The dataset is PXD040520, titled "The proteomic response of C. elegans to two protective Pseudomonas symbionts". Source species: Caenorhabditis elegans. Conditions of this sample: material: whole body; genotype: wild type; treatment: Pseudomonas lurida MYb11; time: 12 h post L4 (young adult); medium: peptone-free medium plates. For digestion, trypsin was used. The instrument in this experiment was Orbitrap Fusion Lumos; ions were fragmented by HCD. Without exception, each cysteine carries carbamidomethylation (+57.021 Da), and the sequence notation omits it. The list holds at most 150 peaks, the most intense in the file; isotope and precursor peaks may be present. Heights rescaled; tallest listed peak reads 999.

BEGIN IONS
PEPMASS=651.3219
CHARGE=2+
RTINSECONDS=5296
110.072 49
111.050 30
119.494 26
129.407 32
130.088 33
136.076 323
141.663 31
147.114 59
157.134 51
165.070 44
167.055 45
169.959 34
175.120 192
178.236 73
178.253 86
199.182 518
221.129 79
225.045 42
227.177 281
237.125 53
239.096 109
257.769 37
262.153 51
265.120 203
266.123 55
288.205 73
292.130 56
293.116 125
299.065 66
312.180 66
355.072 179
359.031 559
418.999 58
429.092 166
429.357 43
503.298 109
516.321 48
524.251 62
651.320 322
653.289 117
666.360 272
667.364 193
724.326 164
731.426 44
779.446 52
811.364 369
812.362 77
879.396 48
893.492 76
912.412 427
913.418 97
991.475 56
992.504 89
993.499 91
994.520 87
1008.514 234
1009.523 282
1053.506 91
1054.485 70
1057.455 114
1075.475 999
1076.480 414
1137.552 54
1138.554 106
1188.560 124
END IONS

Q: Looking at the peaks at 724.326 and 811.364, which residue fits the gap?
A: For a gap of 87.038, the match is serine (S), with residue mass 87.032.

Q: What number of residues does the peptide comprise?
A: It has 11 residues.

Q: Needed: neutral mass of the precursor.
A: 1300.629 Da, found by subtracting 1.00728 from the m/z and multiplying the difference by 2.

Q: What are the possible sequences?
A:
  IIYTSAEFSDR, probability 0.99

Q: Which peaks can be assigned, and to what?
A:
136.08  Imm-Y
175.12  y1
199.18  a2
227.18  b2
237.13  int YT-CO
265.12  int YT
266.12  int YT isotope
524.25  y4
653.29  y5
724.33  y6
811.36  y7
812.36  y7 isotope
912.41  y8
913.42  y8 isotope
1057.46  y9-H2O
1075.48  y9
1076.48  y9 isotope
1188.56  y10

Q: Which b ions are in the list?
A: b2.

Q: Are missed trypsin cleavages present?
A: Zero.